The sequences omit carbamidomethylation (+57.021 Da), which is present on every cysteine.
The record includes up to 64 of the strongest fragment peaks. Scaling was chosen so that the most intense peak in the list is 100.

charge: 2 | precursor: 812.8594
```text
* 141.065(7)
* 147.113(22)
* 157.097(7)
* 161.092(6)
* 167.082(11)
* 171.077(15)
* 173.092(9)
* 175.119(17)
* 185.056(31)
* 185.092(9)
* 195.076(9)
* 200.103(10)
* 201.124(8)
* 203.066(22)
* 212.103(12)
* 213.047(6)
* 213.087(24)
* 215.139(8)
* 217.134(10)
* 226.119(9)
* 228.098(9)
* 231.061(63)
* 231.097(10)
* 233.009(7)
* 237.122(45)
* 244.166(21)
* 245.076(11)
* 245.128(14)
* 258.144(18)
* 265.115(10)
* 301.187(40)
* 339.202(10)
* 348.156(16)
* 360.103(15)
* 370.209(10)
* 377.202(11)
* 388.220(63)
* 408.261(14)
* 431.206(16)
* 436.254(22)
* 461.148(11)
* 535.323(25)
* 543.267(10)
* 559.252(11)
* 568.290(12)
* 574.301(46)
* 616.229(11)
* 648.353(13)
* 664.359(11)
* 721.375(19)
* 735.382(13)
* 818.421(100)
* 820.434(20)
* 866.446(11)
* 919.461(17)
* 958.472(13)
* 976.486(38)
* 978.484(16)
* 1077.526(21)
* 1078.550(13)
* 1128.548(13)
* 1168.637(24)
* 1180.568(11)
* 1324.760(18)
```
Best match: DDETSTGTPFWSGPK [99%]
Formula: C71H101N17O27
Theoretical neutral mass: 1623.7053 Da
Precursor mass error: -0.6 ppm
Explained intensity: 52%
Cleavages seen: 13 of 14
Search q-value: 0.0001
Source protein: Ubiquitin-activating enzyme E1 1 (MMYC01_204846, A0A175W5A8)
Position in protein: 708-722
Precursor neutral mass: 1623.704 Da
Peak identities:
- 147.113: y1
- 203.066: a2
- 213.047: b2-H2O
- 213.087: ET-H2O internal
- 217.134: PF-CO internal
- 231.061: b2
- 231.097: ET internal
- 244.166: y2
- 245.076: DE internal
- 245.128: PF internal
- 301.187: y3
- 360.103: b3
- 370.209: y4-H2O
- 388.220: y4
- 431.206: PFW internal
- 461.148: b4
- 574.301: y5
- 721.375: y6
- 818.421: y7
- 919.461: y8
- 958.472: y9-H2O
- 976.486: y9
- 1077.526: y10

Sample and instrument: The sample comes from Madurella mycetomatis. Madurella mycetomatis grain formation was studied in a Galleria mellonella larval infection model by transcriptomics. The sample: strain: MM55; material: mycelia; treatment: iron limitation; time: 7 days; medium: iron-deplete yeast nitrogen base with glucose and glutamine, pH 6.5; extract: SDS lysate, FASP tryptic digest. Peptides were generated by digestion with trypsin. Fragment spectra were generated by HCD and measured on Q Exactive.